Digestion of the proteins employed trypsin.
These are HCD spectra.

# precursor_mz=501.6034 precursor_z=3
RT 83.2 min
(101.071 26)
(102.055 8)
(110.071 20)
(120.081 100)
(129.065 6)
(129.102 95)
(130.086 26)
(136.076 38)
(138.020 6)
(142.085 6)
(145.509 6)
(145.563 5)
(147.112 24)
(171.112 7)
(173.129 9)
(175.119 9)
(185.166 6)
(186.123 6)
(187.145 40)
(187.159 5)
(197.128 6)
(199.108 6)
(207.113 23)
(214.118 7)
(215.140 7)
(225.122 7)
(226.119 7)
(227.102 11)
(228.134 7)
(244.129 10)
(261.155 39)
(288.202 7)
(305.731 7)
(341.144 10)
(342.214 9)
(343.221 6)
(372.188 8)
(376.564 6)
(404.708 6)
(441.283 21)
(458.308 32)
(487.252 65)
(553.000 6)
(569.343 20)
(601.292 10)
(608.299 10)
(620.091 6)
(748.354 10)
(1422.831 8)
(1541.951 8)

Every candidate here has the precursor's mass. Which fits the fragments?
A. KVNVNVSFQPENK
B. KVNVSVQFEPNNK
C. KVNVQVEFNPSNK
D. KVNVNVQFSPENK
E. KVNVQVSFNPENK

Candidate E, KVNVQVSFNPENK. In terms of matched b and y ions, the counts are 6 for A, 6 for B, 5 for C, 6 for D and 9 for E.

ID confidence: high
Marked peaks: y1 +K 147.112 | y2 +N 261.155 | y4 +PE 487.252 | y4 2+ 244.129 | y5 +N 601.292 | y6 +F 748.354 | b3 +KVN 342.214 | b4 +V 441.283 | b5 +Q 569.343 | y1-H2O 129.102 | y1-NH3 130.086 | y3-H2O 372.188 | internal VN-CO 186.123 | internal PE-CO 199.108 | internal VN 214.118 | internal PE 227.102 | internal VQ 228.134 | internal NPE 341.144 | imm. Q 101.071 | imm. E 102.055 | imm. F 120.081